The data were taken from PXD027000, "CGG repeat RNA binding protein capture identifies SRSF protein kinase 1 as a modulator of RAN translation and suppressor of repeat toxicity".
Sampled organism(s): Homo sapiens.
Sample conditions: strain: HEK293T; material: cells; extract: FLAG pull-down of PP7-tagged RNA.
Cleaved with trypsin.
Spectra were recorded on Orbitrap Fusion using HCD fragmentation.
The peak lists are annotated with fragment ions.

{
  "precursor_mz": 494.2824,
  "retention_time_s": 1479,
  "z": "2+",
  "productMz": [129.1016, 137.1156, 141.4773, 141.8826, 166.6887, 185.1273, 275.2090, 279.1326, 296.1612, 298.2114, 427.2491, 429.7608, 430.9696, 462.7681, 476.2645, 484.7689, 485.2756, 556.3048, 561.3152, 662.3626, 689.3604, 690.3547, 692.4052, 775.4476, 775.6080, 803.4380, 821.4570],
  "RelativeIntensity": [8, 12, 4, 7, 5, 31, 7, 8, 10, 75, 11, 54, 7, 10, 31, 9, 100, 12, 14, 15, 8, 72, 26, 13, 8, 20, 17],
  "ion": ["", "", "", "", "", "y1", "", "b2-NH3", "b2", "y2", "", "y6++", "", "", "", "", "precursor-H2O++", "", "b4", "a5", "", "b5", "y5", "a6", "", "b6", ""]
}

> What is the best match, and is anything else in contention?
ER(+10.01)K(+8.01)EELR(+10.01)
Estimated probability: 0.99

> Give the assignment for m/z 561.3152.
The signal at m/z 561.3152 is annotated b4: the first 4 residues (ERKE), charge 1+.

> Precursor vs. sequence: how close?
The m/z should be 494.2824 in theory, so the error is -0.1 ppm.

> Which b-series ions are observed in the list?
b2, b4, b5 and b6.